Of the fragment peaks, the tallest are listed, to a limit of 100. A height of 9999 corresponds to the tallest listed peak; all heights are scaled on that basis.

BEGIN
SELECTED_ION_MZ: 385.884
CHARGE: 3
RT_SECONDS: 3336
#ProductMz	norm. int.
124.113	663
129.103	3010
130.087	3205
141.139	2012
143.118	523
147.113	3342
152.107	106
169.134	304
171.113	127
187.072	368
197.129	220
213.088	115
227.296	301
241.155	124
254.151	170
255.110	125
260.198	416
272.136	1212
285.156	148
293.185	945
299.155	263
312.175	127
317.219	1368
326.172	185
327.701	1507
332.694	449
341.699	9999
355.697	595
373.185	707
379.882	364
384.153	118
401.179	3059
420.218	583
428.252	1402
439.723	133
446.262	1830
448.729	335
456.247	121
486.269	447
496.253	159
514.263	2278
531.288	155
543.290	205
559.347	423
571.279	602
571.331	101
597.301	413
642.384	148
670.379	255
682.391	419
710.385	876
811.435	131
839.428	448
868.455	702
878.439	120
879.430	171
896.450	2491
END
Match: RDELT(-h2o)LEGIK [highly likely]
Elemental formula: C50H86N14O17; Backbone bonds with an ion: 8 of 9; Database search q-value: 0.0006; Observed mass: 1154.630 Da; Order not fixed by the main ion series: R1-D2
Fragment ions:
ion	m/z
y_1	147.113
y_2	260.198
y_3	317.219
y_4	446.262
y_5	559.347
y_6	642.384
b_2	272.136
b_3	401.179
b_4	514.263
b_5	597.301
b_5(2+)	299.155
b_6	710.385
b_6(2+)	355.697
b_7	839.428
b_7(2+)	420.218
b_8	896.450
b_8(2+)	448.729
y_1-H2O	129.103
y_1-NH3	130.087
y_4-H2O	428.252
b_2-NH3	255.110
b_3-NH3	384.153
b_4-H2O	496.253
b_8-H2O	878.439
b_8-NH3	879.430
b_8-H2O(2+)	439.723
a_3	373.185
a_4	486.269
a_6	682.391
a_7	811.435
a_8	868.455
prec-H2O(3+)	379.882
internal-GI-CO	143.118
internal-LT(-h2o)-CO	169.134
internal-GI	171.113
internal-EG	187.072
internal-LT(-h2o)	197.129
internal-ELT(-h2o)	326.172

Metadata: The specimen is from Arabidopsis thaliana. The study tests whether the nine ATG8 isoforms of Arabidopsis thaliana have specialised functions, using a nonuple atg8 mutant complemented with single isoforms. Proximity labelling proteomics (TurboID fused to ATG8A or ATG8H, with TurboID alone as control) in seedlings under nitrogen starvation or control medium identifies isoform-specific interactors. Sample details: strain: Col-0; material: seedlings, 7-day-old; extract: streptavidin pull-down of biotinylated proteins, on-bead trypsin digest. The proteins underwent trypsin digestion. Precursors were fragmented using HCD; instrument: Orbitrap Exploris 480.